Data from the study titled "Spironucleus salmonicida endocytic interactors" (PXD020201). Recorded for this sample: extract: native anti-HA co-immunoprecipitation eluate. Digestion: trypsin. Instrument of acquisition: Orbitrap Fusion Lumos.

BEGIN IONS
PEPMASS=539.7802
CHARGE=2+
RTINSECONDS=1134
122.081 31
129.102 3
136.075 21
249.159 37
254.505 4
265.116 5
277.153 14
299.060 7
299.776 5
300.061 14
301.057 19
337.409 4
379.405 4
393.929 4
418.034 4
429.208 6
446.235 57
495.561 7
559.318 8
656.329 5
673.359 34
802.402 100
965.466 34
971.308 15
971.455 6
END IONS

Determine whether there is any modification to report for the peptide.
None.

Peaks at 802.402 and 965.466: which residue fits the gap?
Gap: 163.064 | Match: tyrosine (Y) | Residue mass: 163.063

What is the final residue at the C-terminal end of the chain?
Arginine, R.

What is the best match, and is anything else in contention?
* IYENLPSSR | 99%

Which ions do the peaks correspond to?
y(4): 446.235
y(5): 559.318
y(6): 673.359
y(7): 802.402
y(8): 965.466
b(2): 277.153
y(4)-NH3: 429.208
y(6)-NH3: 656.329
a(2): 249.159
imm. Y: 136.075

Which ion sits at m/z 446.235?
The ion y(4) gives the peak at m/z 446.235; it corresponds to the last 4 residues (PSSR), charge 1+.

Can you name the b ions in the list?
b2.